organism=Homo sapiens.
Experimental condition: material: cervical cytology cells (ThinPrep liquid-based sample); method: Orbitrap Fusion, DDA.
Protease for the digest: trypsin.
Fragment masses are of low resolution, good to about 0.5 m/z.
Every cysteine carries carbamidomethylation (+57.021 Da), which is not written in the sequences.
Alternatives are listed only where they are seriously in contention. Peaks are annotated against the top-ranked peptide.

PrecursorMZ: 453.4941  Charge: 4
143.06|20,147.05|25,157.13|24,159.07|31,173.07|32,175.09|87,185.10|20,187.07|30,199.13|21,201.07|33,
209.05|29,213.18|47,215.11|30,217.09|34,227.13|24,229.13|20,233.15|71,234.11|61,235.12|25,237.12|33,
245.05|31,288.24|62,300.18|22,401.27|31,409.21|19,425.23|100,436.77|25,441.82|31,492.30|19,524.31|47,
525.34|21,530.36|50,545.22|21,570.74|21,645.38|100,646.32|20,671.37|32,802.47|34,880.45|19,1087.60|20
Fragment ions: y1 +R = 175.09, y2 +L = 288.24, y3 +H = 425.23, y3++ = 213.18, y4 +V = 524.31, y5 +F = 671.37, y9 = 1087.60, y11+++ +HV = 441.82, b10++ = 570.74, y1-H2O = 157.13, a2 = 233.15, y4 iso1 = 525.34
Match: FIKVHVGDEDFVHLR (very strong)
Modifications: none; Molecular formula: C84H127N23O22; Theoretical neutral mass: 1809.9526 Da; Mass error: -2.9 ppm; Bonds covered: 7 of 14; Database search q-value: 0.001; Species: Homo sapiens; Termini: one end was not made by the enzyme